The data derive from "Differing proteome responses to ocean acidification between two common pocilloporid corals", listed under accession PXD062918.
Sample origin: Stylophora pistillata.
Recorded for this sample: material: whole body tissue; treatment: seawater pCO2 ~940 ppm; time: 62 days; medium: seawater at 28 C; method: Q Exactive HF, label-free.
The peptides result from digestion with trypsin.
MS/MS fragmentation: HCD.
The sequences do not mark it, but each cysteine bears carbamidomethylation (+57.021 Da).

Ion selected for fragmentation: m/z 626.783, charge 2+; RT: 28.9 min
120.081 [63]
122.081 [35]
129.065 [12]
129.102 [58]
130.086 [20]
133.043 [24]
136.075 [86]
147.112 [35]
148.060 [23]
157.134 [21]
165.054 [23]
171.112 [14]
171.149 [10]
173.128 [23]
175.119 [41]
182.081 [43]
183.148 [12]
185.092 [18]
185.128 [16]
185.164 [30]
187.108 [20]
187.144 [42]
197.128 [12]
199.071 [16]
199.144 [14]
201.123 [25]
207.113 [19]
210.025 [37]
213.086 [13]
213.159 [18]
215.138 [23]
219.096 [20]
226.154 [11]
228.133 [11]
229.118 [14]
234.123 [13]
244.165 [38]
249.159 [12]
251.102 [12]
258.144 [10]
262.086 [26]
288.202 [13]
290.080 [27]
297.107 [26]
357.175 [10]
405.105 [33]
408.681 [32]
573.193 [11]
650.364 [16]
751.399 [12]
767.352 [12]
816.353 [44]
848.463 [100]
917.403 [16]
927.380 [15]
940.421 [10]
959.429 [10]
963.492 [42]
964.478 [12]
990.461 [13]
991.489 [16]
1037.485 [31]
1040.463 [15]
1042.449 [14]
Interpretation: CEDPTSLQFR (confidence 99%)
Modified residues: only the fixed ones; Theoretical neutral mass: 1251.5554 Da; Share of listed intensity explained: 25%; Bonds covered: 5 of 9; Protein: Ephrin-B1 (EFNB1, A0A2B4RF92); Organism: Stylophora pistillata; Neutral mass: 1251.551 Da; Order not shown by the fragments: C1-E2, S6-F9
What each peak is: 175.12 (y(1)), 650.36 (y(5)), 751.40 (y(6)), 848.46 (y(7)), 963.49 (y(8)), 290.08 (b(2)), 405.11 (b(3)), 133.04 (a(1)), 262.09 (a(2)), 120.08 (imm. F)